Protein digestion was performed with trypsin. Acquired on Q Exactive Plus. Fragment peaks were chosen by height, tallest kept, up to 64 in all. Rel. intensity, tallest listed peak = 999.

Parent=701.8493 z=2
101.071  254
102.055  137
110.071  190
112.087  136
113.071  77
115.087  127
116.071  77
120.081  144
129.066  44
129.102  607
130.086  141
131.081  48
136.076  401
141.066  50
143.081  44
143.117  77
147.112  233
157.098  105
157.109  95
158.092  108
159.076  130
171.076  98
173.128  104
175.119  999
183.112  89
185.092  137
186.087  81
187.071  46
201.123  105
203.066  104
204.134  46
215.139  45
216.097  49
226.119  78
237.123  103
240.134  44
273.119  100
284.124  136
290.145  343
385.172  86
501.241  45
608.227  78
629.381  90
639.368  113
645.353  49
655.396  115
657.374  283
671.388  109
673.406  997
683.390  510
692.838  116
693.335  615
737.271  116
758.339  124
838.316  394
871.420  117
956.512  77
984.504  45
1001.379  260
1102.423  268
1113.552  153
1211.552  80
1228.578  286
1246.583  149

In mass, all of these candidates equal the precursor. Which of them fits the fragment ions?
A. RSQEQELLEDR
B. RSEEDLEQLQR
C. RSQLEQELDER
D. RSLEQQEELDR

A; RSQEQELLEDR.

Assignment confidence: 0.99
Annotated peaks: Imm-Q (101.071), Imm-E (102.055), Imm-R-NH3 (112.087), y1-H2O (157.109), y1-NH3 (158.092), y1 (175.119), y2-NH3 (273.119), y2 (290.145), b4 (501.241), y5 (645.353), p-H2O^2 (692.838), p-NH3^2 (693.335), b6 (758.339), b7 (871.420), a8 (956.512), b8 (984.504), b9 (1113.552), b10-NH3 (1211.552), b10 (1228.578), y10 (1246.583)